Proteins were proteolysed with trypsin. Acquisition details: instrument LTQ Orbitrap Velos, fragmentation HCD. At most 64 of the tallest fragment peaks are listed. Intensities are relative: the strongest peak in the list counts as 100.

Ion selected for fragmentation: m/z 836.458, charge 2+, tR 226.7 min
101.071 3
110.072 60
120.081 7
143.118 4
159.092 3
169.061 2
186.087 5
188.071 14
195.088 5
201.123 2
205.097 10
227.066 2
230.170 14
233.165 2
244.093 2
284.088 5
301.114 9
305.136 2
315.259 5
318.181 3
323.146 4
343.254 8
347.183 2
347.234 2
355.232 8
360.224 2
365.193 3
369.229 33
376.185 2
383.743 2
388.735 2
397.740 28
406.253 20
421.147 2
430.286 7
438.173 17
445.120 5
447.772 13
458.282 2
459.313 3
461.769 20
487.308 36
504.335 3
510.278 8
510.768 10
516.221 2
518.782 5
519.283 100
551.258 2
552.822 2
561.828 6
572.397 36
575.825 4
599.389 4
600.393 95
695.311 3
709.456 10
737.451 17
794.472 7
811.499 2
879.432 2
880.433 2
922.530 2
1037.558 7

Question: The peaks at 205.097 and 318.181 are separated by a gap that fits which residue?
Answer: Spacing 113.084 -> leucine or isoleucine (L/I), residue mass 113.084.

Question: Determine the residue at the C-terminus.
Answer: Residue: tryptophan (W).

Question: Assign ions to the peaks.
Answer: 205.097: y1 +W | 318.181: y2 +I | 343.254: b1 +[TMT6plex]-L | 430.286: b2 +S | 487.308: b3 +G | 600.393: b4 +L | 737.451: b5 +H | 794.472: b6 +G | 397.740: b6²⁺ | 922.530: b7 +Q | 461.769: b7²⁺ | 1037.558: b8 +D | 519.283: b8²⁺ | 575.825: b9²⁺ +L | 388.735: b6-H2O²⁺ | 510.278: b8-H2O²⁺ | 510.768: b8-NH3²⁺ | 315.259: a1 | 459.313: a3 | 572.397: a4 | 709.456: a5 | 186.087: int(GQ) | 195.088: int(HG) | 244.093: int(QD) | 301.114: int(GQD) | 323.146: int(HGQ) | 365.193: int(GLHG) | 376.185: int(DLF) | 438.173: int(HGQD) | 101.071: immonium Q | 110.072: immonium H | 120.081: immonium F | 159.092: immonium W | 230.170: cleaved tag

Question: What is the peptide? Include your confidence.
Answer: [TMT6plex]-LSGLHGQDLFGIW
Conf.: secure

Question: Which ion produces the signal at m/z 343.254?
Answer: m/z 343.254 = b1; the first residue (L), charge 1+.

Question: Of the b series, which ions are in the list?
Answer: b1, b2, b3, b4, b5, b6, b7, b8 and b9.

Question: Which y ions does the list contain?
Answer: y1 and y2.

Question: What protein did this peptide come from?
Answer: Prostatic acid phosphatase (ACP3, P15309), residues 194 to 206.